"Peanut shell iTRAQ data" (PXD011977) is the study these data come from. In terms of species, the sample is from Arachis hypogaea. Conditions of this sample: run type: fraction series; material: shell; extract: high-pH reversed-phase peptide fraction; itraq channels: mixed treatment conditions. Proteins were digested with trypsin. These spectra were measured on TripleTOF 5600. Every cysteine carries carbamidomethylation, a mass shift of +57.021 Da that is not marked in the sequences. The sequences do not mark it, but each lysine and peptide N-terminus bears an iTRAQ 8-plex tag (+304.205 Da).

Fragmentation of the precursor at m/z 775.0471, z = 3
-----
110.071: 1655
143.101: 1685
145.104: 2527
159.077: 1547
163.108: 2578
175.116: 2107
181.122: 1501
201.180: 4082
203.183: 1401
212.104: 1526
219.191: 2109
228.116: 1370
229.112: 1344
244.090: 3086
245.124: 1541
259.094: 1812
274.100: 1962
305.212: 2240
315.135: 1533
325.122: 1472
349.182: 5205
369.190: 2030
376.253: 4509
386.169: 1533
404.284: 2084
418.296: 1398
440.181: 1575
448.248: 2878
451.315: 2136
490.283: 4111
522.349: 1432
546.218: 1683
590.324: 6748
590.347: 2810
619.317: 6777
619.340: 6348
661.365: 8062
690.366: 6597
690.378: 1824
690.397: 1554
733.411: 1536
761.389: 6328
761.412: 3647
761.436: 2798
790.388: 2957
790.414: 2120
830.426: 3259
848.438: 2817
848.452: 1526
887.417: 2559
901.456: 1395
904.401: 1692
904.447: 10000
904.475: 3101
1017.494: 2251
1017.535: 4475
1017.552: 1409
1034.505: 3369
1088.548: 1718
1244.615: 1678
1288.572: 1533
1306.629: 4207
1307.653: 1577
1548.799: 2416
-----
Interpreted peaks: 175.116 -> y(1) +R, 349.182 -> y(3) +SS, 448.248 -> y(4) +V, 590.324 -> y(6) +AA, 661.365 -> y(7) +A, 790.414 -> y(8) +E, 904.447 -> y(9) +N, 1017.535 -> y(10) +I, 1088.548 -> y(11) +A, 376.253 -> b(1) +A, 490.283 -> b(2) +N, 619.340 -> b(3) +E, 690.378 -> b(4) +A, 761.412 -> b(5) +A, 848.438 -> b(6) +S, 1034.505 -> b(8) +AD, 1306.629 -> b(11) +SNA, 245.124 -> y(2)-NH3, 887.417 -> y(9)-NH3, 830.426 -> b(6)-H2O, 901.456 -> b(7)-H2O, 1017.494 -> b(8)-NH3, 733.411 -> a(5), 159.077 -> internal AS, 244.090 -> internal NE, 386.169 -> internal NEAA, 305.212 -> whole tag
Interpretation: ANEAASADSNAINEAAAVSSR (99%)
PTMs: only the fixed ones; Elemental formula: C86[13C]7H155N30[15N]O38; Calculated monoisotopic mass: 2322.1354 Da; Matched intensity: 53%; Neutral mass: 2322.119 Da